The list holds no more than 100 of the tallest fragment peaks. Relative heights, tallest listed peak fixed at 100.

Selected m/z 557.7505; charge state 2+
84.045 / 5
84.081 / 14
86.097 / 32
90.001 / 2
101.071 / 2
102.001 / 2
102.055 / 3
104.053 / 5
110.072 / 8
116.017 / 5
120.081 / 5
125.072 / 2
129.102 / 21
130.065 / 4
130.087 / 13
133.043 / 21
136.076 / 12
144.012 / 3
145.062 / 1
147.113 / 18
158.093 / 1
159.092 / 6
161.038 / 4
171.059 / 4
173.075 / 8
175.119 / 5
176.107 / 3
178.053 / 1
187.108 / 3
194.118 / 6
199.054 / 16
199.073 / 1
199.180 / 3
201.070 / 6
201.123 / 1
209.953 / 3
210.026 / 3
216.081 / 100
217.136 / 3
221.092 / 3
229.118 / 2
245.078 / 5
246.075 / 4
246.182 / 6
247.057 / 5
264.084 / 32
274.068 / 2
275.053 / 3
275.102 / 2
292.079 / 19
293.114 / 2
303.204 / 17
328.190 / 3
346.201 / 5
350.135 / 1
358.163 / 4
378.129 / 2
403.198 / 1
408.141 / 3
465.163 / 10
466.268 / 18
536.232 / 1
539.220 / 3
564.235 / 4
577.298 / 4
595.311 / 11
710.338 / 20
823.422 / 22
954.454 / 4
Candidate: C(cam)MIDEYGVK (0.99)
PTMs: carbamidomethylation on C1; Molecular formula: C47H75N11O16S2; Monoisotopic mass: 1113.4835 Da; Bond coverage: 8 of 8; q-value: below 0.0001
Explained peaks: 84.045 [E-H2O immonium] | 84.081 [K-NH3 immonium] | 86.097 [L/I immonium] | 102.055 [E immonium] | 104.053 [M immonium] | 129.102 [y1-H2O] | 130.087 [y1-NH3] | 133.043 [a1] | 136.076 [Y immonium] | 147.113 [y1] | 201.123 [internal ID-CO] | 221.092 [internal YG] | 229.118 [internal ID] | 245.078 [internal DE] | 246.182 [y2] | 264.084 [a2] | 274.068 [b2-H2O] | 275.102 [internal EY-H2O] | 292.079 [b2] | 293.114 [internal EY] | 303.204 [y3] | 350.135 [internal EYG] | 358.163 [internal IDE] | 408.141 [internal DEY] | 465.163 [internal DEYG] | 466.268 [y4] | 577.298 [y5-H2O] | 595.311 [y5] | 710.338 [y6] | 823.422 [y7] | 954.454 [y8]

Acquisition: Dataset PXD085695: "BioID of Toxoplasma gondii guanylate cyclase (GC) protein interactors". The sample was sourced from Toxoplasma gondii RH. The sample: strain: RH; material: tachyzoites (purified from human foreskin fibroblasts); treatment: biotin 160 µM; time: 18 h; medium: D10 medium on human foreskin fibroblasts; extract: streptavidin pull-down of biotinylated proteins, on-bead trypsin digest. Peptides were generated by digestion with trypsin. Mass spectrometer: Q Exactive.